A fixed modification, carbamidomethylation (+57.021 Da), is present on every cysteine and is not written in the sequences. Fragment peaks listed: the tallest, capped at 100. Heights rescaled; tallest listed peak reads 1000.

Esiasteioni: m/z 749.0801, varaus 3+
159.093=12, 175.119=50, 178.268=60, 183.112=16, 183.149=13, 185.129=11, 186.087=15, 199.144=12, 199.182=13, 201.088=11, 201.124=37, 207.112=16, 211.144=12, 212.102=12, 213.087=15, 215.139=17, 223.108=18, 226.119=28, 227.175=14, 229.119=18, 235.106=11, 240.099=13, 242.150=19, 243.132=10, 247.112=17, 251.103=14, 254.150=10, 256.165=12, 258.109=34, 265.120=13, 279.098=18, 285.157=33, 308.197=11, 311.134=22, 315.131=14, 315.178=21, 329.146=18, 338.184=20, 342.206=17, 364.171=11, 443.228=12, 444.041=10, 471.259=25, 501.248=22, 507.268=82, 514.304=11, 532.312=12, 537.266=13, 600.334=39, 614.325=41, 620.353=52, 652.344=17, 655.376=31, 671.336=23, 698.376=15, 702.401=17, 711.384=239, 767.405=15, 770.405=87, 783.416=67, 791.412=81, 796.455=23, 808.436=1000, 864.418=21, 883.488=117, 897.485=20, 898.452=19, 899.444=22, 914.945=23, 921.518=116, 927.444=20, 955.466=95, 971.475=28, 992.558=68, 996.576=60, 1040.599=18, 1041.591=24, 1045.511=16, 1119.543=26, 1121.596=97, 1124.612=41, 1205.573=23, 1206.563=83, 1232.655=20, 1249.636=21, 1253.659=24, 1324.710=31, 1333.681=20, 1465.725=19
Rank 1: VKENALDLLQEALPPLYYR (confidence 99%)
Modified residues: none
Elemental formula: C104H165N25O30
Calculated mass: 2244.2154 Da
Precursor mass error: +1.4 ppm
Protein: Serine/threonine-protein phosphatase 2A activator (g.17393, A0A1B6EL82)
Position in protein: 109-127
Residues whose order the peaks leave open: V1-N4, A5-L6
Peaks accounted for:
175.119 y1
185.129 int(AL)
186.087 int(NA)
199.182 int(LL-28)
201.088 int(EA)
201.124 int(LD-28)
211.144 b2-17
227.175 int(LL)
229.119 int(LD)
240.099 int(QE-18)
242.150 int(LQ)
258.109 int(QE)
308.197 int(LPP)
311.134 int(QEA-18)
315.131 int(ENA)
329.146 int(QEA)
338.184 y2
443.228 int(KENA)
471.259 b4
501.248 y3
614.325 y4
655.376 b6
711.384 y5
770.405 b7
791.412 y6-17
808.436 y6
883.488 b8
921.518 y7
992.558 y8
996.576 b9
1121.596 y9
1124.612 b10
1253.659 b11
1324.710 b12

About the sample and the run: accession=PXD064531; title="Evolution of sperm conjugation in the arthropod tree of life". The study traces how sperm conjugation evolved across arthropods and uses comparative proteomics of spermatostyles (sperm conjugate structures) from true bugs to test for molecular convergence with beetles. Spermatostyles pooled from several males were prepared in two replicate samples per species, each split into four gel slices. The sample: organism: Cuerna striata; material: spermatostyles (pooled from several males); extract: SDS-PAGE gel slice, in-gel tryptic digest; fraction: gel slice 3. Digestion: trypsin. The spectra were recorded on Orbitrap Fusion Lumos.